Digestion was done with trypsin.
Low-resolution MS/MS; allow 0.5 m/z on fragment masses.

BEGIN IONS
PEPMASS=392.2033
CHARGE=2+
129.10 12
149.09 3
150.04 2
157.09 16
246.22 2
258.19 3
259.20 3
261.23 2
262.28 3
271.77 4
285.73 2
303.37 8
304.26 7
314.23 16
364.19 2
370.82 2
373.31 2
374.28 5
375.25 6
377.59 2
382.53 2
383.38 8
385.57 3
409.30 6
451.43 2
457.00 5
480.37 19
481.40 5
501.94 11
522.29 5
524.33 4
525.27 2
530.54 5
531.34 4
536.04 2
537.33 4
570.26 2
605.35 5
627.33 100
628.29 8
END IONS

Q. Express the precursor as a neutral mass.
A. With 1.00728 as the proton mass, (m/z − 1.00728) × 2 = 782.392 Da.

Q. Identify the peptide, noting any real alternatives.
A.
1) GVFAFDK - strong, 90%

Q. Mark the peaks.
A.
y2	262.28
y3	409.30
y4	480.37
y5	627.33
y5 2+	314.23
b2	157.09
b4	375.25
b5	522.29
a2 or y1-H2O	129.10
parent-H2O 2+	383.38
y4 M+1	481.40
y5 M+1	628.29